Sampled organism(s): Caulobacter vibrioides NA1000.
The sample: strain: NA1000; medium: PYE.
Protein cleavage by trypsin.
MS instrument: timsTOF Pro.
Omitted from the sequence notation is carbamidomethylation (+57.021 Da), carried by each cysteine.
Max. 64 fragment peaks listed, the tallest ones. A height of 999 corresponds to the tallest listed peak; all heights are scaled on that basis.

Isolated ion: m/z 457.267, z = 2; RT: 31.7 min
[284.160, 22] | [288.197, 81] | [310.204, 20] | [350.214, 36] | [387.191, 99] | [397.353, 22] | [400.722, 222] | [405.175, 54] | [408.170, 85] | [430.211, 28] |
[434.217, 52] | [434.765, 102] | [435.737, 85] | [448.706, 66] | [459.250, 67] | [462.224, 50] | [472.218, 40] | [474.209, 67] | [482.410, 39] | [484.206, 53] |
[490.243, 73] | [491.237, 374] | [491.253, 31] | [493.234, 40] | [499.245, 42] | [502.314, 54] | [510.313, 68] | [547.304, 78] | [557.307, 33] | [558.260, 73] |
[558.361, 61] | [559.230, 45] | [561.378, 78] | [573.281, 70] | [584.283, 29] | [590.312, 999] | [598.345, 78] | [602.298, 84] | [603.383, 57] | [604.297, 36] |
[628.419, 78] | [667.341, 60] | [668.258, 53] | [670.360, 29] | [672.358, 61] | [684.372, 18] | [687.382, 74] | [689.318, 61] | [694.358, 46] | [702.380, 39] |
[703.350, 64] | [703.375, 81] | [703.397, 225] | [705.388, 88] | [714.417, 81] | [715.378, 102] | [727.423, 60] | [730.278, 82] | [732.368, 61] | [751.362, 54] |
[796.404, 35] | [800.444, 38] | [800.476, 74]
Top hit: LPIVGMGAR
Estimated confidence: 99%
Modifications: none | Calculated mass: 912.5215 Da | Share of listed intensity explained: 39% | Bonds covered: 5 of 8 | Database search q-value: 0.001 | Protein match: pyridoxal kinase (CCNA_00256, A0A0H3C5I0) | Protein positions: 261-269 | Peptide ends: one end was not made by the enzyme
Peaks accounted for: 434.217 y4, 491.237 y5, 590.312 y6, 703.397 y7, 800.444 y8, 400.722 y8(2+), 474.209 y5-NH3, 573.281 y6-NH3